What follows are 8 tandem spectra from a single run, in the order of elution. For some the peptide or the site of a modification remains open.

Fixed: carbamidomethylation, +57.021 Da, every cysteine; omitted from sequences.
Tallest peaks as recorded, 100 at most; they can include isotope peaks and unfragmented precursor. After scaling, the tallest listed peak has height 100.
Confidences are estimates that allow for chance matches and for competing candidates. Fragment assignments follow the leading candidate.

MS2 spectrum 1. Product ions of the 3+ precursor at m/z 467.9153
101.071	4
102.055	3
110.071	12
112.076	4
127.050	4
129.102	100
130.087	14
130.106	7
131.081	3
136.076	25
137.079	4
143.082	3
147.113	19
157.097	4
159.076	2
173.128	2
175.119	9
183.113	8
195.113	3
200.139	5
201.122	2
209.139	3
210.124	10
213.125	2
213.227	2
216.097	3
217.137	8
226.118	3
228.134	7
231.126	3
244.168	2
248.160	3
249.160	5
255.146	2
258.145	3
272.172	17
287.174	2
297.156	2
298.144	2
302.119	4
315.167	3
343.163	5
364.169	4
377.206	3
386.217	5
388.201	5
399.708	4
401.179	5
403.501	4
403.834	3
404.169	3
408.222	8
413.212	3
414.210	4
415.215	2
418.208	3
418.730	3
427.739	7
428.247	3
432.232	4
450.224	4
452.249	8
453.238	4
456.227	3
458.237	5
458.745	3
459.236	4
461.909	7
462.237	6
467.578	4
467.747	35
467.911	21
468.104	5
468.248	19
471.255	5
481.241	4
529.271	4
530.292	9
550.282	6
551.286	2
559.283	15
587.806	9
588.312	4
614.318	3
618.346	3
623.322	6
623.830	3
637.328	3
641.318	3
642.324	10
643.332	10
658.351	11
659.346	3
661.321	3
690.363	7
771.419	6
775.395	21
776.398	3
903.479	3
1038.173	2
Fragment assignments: 147.113 [y1 +K] | 248.160 [y2 +T] | 550.282 [y5 +TNS] | 775.395 [y7 +PQ] | 388.201 [y7(2+)] | 452.249 [y8(2+) +K] | 530.292 [y10(2+) +GV] | 587.806 [y11(2+) +D] | 623.322 [y12(2+) +A] | 157.097 [b1 +(+27.99)-K] | 228.134 [b2 +A] | 343.163 [b3 +D] | 130.087 [y1-17] | 661.321 [y6-17] | 614.318 [y12-18(2+)] | 210.124 [b2-18] | 481.241 [b5-18] | 129.102 [a1] | 200.139 [a2] | 315.167 [a3] | 461.909 [parent-18(3+)] | 462.237 [parent-17(3+)] | 467.911 [parent(3+)] | 216.097 [int TN] | 226.118 [int PQ] | 101.071 [immonium Q] | 130.106 [a1+i] | 468.248 [parent(3+)+i] | 551.286 [y5+i] | 588.312 [y11(2+)+i] | 776.398 [y7+i]
Peptide call: (+27.99)-KADGVKPQTNSTK, favoured; alternatively K(+27.99)ADGVKPQTNSTK, outside chance
Same sequence; the site is what is uncertain.
Protein match: Calcium/calmodulin-dependent protein kinase type II subunit beta (Camk2b, P28652) | Taxon: Mus musculus

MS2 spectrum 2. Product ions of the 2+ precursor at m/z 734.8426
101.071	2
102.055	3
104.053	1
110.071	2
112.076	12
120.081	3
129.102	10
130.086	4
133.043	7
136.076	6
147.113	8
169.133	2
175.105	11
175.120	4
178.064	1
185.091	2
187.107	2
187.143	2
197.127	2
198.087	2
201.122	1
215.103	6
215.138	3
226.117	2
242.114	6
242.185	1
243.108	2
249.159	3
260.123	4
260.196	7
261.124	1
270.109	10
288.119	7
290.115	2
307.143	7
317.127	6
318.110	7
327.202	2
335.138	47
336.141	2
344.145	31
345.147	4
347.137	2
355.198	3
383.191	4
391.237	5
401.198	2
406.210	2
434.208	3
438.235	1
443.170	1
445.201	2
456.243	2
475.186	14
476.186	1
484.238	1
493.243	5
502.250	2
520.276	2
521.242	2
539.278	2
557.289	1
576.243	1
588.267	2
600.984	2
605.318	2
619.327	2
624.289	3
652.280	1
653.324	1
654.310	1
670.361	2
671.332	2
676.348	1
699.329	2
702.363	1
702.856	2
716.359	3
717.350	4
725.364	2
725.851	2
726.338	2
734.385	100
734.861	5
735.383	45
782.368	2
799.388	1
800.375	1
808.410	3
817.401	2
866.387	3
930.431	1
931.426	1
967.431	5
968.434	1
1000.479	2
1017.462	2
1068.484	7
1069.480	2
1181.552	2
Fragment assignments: 147.113 [y1 +K] | 307.143 [y2 +C] | 406.210 [y3 +V] | 493.243 [y4 +S] | 624.289 [y5 +M] | 866.387 [y7 +NQ] | 967.431 [y8 +T] | 1068.484 [y9 +T] | 1181.552 [y10 +L] | 288.119 [b3 +TGT(+27.99)] | 401.198 [b4 +L] | 502.250 [b5 +T] | 717.350 [b7 +TN] | 129.102 [y1-18] | 130.086 [y1-17] | 290.115 [y2-17] | 270.109 [b3-18] | 383.191 [b4-18] | 484.238 [b5-18] | 699.329 [b7-18] | 260.123 [a3] | 726.338 [parent-17(2+)] | 347.137 [int QMS] | 445.201 [int TTNQ] | 101.071 [immonium Q] | 104.053 [immonium M] | 133.043 [immonium C(cam)] | 261.124 [a3+i] | 968.434 [y8+i] | 1069.480 [y9+i]
Peptide call: TGT(+27.99)LTTNQMSVCK, uncertain; alternatively (+27.99)-TGTLTTNQMSVCK, outside chance
Same sequence; the site is what is uncertain.
Protein match: Sarcoplasmic/endoplasmic reticulum calcium ATPase 1 (Atp2a1, Q8R429) | Taxon: Mus musculus

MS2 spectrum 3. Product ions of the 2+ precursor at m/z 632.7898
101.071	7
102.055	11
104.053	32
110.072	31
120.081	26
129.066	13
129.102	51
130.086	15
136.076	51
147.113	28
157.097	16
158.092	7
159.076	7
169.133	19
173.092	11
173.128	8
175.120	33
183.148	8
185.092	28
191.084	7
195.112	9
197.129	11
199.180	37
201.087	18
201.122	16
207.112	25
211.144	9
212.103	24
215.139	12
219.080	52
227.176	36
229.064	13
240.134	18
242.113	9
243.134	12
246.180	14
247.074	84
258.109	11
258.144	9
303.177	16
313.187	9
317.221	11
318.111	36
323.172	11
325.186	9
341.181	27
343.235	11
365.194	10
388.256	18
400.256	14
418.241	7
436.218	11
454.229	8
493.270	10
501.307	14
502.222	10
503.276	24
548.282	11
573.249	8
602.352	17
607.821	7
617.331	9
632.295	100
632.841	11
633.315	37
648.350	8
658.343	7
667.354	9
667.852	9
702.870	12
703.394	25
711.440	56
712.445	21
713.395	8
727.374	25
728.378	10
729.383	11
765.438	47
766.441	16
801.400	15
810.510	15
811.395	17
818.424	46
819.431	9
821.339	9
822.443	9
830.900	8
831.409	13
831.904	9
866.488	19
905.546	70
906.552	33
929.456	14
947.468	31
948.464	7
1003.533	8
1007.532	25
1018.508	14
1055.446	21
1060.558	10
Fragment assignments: 147.113 [y1 +K] | 246.180 [y2 +V] | 317.221 [y3 +A] | 388.256 [y4 +A] | 503.276 [y5 +D] | 602.352 [y6 +V] | 703.394 [y7 +T] | 818.424 [y8 +D] | 947.468 [y9 +E] | 1018.508 [y10 +A] | 247.074 [b2 +(+27.99)-SM] | 318.111 [b3 +A] | 129.102 [y1-18] | 130.086 [y1-17] | 801.400 [y8-17] | 929.456 [y9-18] | 229.064 [b2-18] | 219.080 [a2] | 258.109 [int DAA] | 102.055 [immonium E] | 104.053 [immonium M] | 819.431 [y8+i] | 948.464 [y9+i]
Peptide call: (+27.99)-SMAEDTVDAAVK, probable; alternatively S(+27.99)MAEDTVDAAVK, outside chance
Same sequence; the site is what is uncertain.
Elemental formula: C51H85N13O22S | Protein match: Glycerol-3-phosphate dehydrogenase, mitochondrial (Gpd2, Q64521) | Taxon: Mus musculus

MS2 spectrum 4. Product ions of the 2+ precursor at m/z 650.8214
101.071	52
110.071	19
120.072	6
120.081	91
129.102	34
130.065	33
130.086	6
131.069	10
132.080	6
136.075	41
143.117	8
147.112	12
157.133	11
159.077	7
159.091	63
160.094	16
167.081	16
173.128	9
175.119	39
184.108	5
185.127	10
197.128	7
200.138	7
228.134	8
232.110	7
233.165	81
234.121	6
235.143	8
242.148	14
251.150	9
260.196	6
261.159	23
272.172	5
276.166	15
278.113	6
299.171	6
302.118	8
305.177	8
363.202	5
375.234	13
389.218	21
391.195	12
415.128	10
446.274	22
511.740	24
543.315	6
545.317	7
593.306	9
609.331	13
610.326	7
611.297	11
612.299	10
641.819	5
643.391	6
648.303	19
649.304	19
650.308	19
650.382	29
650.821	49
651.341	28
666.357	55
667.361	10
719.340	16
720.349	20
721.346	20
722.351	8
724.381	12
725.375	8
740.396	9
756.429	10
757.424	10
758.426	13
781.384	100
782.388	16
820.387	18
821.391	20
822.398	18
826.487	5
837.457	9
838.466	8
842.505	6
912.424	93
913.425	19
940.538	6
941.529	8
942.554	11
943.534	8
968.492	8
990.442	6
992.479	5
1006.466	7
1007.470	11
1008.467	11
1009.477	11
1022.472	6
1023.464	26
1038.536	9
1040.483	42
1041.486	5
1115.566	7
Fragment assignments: 175.119 [y1 +R] | 276.166 [y2 +T] | 375.234 [y3 +V] | 446.274 [y4 +A] | 609.331 [y5 +Y] | 666.357 [y6 +G] | 781.384 [y7 +N(+0.98)] | 391.195 [y7(2+)] | 912.424 [y8 +M] | 1040.483 [y9 +Q] | 261.159 [b2 +FL] | 389.218 [b3 +Q] | 1022.472 [y9-18] | 1023.464 [y9-17] | 511.740 [y9-18(2+)] | 1007.470 [b9-18] | 233.165 [a2] | 641.819 [parent-18(2+)] | 650.821 [parent(2+)] | 242.148 [int LQ] | 101.071 [immonium Q] | 120.081 [immonium F] | 136.075 [immonium Y] | 667.361 [y6+i] | 782.388 [y7+i] | 913.425 [y8+i] | 1008.467 [b9-18+i] | 1009.477 [b9-18+2i] | 1041.486 [y9+i]
Peptide call: FLQMN(+0.98)GYAVTR, secure
Elemental formula: C58H89N15O17S | Protein match: Ryanodine receptor 1 (Ryr1, E9PZQ0) | Taxon: Mus musculus

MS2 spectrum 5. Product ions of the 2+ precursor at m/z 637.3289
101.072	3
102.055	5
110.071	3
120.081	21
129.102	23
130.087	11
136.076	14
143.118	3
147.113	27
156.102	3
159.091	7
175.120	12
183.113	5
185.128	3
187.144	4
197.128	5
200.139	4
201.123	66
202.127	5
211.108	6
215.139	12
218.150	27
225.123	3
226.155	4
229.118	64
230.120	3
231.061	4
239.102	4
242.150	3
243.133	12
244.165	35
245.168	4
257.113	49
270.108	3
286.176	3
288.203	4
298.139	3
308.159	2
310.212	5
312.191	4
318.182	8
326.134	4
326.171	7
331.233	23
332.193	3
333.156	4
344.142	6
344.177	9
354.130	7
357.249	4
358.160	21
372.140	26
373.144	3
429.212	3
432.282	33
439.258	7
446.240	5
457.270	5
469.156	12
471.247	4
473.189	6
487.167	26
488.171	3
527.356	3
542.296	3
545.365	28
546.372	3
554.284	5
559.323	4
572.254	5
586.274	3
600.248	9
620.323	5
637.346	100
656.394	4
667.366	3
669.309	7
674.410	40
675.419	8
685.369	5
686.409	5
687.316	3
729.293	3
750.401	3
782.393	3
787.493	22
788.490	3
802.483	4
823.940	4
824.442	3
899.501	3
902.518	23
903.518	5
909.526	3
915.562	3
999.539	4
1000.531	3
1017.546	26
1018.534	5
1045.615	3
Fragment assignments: 147.113 [y1 +K] | 218.150 [y2 +A] | 331.233 [y3 +L] | 432.282 [y4 +T] | 545.365 [y5 +L] | 674.410 [y6 +E] | 787.493 [y7 +L] | 902.518 [y8 +D] | 1017.546 [y9 +D] | 257.113 [b2 +(+27.99)-DI] | 372.140 [b3 +D] | 487.167 [b4 +D] | 600.248 [b5 +L] | 729.293 [b6 +E] | 129.102 [y1-18] | 130.087 [y1-17] | 200.139 [y2-18] | 201.123 [y2-17] | 527.356 [y5-18] | 656.394 [y6-18] | 999.539 [y9-18] | 239.102 [b2-18] | 354.130 [b3-18] | 469.156 [b4-18] | 229.118 [a2] | 344.142 [a3] | 572.254 [a5] | 185.128 [int LA] | 187.144 [int LT-28] | 197.128 [int LT-18] | 215.139 [int LT] | 225.123 [int LE-18] | 231.061 [int DD] | 243.133 [int LE] | 286.176 [int TLA] | 358.160 [int DLE] | 471.247 [int DLEL] | 473.189 [int DDLE] | 102.055 [immonium E] | 202.127 [y2-17+i] | 230.120 [a2+i] | 373.144 [b3+i] | 488.171 [b4+i] | 546.372 [y5+i] | 675.419 [y6+i] | 788.490 [y7+i] | 903.518 [y8+i]
Peptide call: (+27.99)-DIDDLELTLAK, probable
Elemental formula: C55H92N12O22

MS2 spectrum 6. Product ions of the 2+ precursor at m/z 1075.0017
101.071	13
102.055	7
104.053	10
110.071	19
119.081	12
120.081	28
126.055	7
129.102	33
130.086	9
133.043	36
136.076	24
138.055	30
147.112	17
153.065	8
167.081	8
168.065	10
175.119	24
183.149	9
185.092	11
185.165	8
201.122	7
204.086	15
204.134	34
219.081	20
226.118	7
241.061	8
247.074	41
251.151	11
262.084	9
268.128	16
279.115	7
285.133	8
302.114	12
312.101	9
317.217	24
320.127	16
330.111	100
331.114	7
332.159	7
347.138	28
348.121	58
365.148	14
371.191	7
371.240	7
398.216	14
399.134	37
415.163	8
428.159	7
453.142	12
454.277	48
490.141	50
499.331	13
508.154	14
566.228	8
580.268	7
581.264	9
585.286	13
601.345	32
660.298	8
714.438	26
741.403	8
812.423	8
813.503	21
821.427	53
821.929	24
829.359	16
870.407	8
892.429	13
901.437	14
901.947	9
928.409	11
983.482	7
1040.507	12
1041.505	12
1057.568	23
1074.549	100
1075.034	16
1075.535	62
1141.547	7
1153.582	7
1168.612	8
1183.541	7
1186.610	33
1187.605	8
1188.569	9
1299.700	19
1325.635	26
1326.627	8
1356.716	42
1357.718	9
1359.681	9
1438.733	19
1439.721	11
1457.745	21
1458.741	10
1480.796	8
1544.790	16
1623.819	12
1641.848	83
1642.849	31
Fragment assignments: 147.112 [y1 +K] | 204.134 [y2 +G] | 317.217 [y3 +I] | 454.277 [y4 +H] | 601.345 [y5 +F] | 714.438 [y6 +L] | 813.503 [y7 +V] | 1057.568 [y9 +ED] | 1186.610 [y10 +E] | 1299.700 [y11 +L] | 1356.716 [y12 +G] | 1457.745 [y13 +T] | 1544.790 [y14 +S] | 1641.848 [y15 +P] | 821.427 [y15(2+)] | 901.437 [y16(2+) +C] | 247.074 [b2 +(+27.99)-SM] | 348.121 [b3 +T] | 508.154 [b4 +C] | 129.102 [y1-18] | 130.086 [y1-17] | 1168.612 [y10-18] | 585.286 [y10-17(2+)] | 1623.819 [y15-18] | 812.423 [y15-18(2+)] | 892.429 [y16-18(2+)] | 330.111 [b3-18] | 490.141 [b4-18] | 219.081 [a2] | 320.127 [a3] | 167.081 [int PS-18] | 185.092 [int PS] | 251.151 [int HI] | 262.084 [int TC] | 285.133 [int FH] | 398.216 [int LFH] | 102.055 [immonium E] | 104.053 [immonium M] | 110.071 [immonium H] | 120.081 [immonium F] | 133.043 [immonium C(cam)] | 331.114 [b3-18+i] | 821.929 [y15(2+)+i] | 901.947 [y16(2+)+i] | 1187.605 [y10+i] | 1357.718 [y12+i] | 1458.741 [y13+i] | 1642.849 [y15+i]
Peptide call: (+27.99)-SMTCPSTGLEEDVLFHIGK, favoured; alternatively S(+27.99)MTCPSTGLEEDVLFHIGK, outside chance
Same sequence; the site is what is uncertain.
Protein match: 2-oxoglutarate dehydrogenase complex component E1 (Ogdh, Q60597) | Taxon: Mus musculus

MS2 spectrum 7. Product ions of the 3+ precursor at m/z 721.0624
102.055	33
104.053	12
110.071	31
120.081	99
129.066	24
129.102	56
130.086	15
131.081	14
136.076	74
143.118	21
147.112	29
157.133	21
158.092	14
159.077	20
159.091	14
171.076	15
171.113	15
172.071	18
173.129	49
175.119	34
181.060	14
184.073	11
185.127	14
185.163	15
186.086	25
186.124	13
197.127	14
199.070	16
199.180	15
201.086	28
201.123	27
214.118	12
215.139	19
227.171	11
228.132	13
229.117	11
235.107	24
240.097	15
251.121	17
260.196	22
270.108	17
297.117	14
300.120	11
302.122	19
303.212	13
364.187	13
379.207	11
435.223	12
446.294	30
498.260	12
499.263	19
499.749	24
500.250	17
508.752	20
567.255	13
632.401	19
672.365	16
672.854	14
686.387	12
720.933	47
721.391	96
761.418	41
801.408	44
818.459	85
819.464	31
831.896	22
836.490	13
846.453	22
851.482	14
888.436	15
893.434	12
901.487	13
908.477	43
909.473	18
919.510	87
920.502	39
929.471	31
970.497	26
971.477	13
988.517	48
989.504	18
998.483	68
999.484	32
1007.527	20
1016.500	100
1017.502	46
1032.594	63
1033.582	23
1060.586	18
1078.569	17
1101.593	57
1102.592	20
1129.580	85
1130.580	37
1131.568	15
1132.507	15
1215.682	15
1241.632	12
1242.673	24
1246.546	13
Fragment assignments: 147.112 [y1 +K] | 260.196 [y2 +I] | 446.294 [y4 +SV] | 632.401 [y6 +SV] | 818.459 [y8 +GE] | 919.510 [y9 +T] | 1032.594 [y10 +L] | 686.387 [b6] | 801.408 [b7 +D] | 929.471 [b8 +Q] | 1016.500 [b9 +S] | 508.752 [b9(2+)] | 1129.580 [b10 +I] | 1242.673 [b11 +L] | 672.365 [b12(2+) +T] | 129.102 [y1-18] | 130.086 [y1-17] | 215.139 [y4-17(2+)] | 901.487 [y9-18] | 1215.682 [y12-17] | 199.070 [b2-18] | 300.120 [b3-18] | 998.483 [b9-18] | 499.749 [b9-18(2+)] | 893.434 [b17-17(2+)] | 1101.593 [a10] | 499.263 [int RVDQ] | 102.055 [immonium E] | 500.250 [b9-18(2+)+i] | 819.464 [y8+i] | 999.484 [b9-18+i] | 1017.502 [b9+i] | 1102.592 [a10+i] | 1130.580 [b10+i]
Peptide call: (+27.99)-STTLRVDQSILTGESVSVIK, uncertain; alternatively S(+27.99)TTLRVDQSILTGESVSVIK, outside chance; alternatively STT(+27.99)LRVDQSILTGESVSVIK, outside chance; alternatively ST(+27.99)TLRVDQSILTGESVSVIK, outside chance
Same sequence; the site is what is uncertain.

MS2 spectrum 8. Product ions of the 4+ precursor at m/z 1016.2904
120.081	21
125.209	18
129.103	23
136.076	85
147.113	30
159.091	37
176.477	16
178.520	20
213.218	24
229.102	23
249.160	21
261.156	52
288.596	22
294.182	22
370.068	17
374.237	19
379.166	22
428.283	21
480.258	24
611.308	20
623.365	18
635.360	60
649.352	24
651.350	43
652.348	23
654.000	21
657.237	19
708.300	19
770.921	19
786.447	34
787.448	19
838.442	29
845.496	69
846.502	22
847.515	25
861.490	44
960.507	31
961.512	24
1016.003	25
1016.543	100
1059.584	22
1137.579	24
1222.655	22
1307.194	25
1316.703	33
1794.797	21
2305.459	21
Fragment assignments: 147.113 [y1 +K] | 294.182 [y2 +F] | 635.360 [y5 +PMI] | 845.496 [y7 +PL] | 960.507 [y8 +D] | 1059.584 [y9 +V] | 1222.655 [y10 +Y] | 229.102 [b2 +MP] | 611.308 [b5 +PWV] | 838.442 [b7 +NI] | 1137.579 [b9 +WL] | 129.103 [y1-18] | 480.258 [int PPWV] | 120.081 [immonium F] | 136.076 [immonium Y] | 159.091 [immonium W] | 846.502 [y7+i] | 961.512 [y8+i]
Peptide call: MPPWVNIWLLGSICLSM(+15.99)SLHFLILYVDPLPMIFK picked at isotope +2, probable
Elemental formula: C196H299N41O44S4 | Protein match: Sarcoplasmic/endoplasmic reticulum calcium ATPase 1 (Atp2a1, Q8R429) | Taxon: Mus musculus

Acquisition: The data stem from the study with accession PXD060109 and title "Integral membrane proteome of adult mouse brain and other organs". Origin (species): Mus musculus. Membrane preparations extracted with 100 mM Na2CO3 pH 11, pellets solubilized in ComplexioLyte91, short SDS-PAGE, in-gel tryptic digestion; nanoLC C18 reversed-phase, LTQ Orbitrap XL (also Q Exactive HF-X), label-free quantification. The sample: genotype: wild type; material: skeletal muscle; extract: integral membrane fraction (carbonate-extracted); time: adult. Protein cleavage by trypsin.